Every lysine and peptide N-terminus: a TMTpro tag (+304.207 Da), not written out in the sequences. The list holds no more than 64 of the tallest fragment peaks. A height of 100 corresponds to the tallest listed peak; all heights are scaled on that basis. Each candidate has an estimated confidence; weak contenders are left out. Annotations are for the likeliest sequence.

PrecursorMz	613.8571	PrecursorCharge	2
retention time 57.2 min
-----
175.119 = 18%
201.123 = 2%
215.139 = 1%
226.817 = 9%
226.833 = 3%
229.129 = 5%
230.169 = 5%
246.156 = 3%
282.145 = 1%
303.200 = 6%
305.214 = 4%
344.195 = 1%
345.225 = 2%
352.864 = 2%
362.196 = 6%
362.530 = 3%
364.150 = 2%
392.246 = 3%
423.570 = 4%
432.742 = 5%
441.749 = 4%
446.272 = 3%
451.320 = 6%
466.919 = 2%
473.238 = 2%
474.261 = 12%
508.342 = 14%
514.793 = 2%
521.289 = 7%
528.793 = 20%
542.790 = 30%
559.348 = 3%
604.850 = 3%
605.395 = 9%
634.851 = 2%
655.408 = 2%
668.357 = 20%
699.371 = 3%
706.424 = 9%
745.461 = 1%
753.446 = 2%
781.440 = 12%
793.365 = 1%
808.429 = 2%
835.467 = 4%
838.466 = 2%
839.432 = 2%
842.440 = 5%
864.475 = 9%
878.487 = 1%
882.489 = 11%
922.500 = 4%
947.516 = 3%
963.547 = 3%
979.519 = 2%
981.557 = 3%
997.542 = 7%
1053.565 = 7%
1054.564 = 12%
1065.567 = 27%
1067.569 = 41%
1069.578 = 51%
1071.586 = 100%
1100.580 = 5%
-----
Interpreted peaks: 175.119 is y1; 246.156 is y2; 345.225 is y3; 446.272 is y4; 706.424 is y6; 835.467 is y7; 392.246 is b1; 521.289 is b2; 668.357 is b3; 781.440 is b4; 882.489 is b5; 981.557 is b6; 229.129 is y2-NH3; 864.475 is b5-H2O; 963.547 is b6-H2O; 753.446 is a4; 604.850 is precursor-H2O^2; 305.214 is tag ion
Candidate: SEFITVAR
Probability correct: 99%
Lower-ranked matches: none in contention
Formula: C49[13C]7H92N12[15N]2O16
Monoisotopic mass: 1225.6991 Da
Mass error: +0.4 ppm
Backbone bonds with an ion: 7 of 7
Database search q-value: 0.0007
Stretches of unproven order: none

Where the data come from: enzyme=trypsin. Data were collected on Orbitrap Fusion Lumos.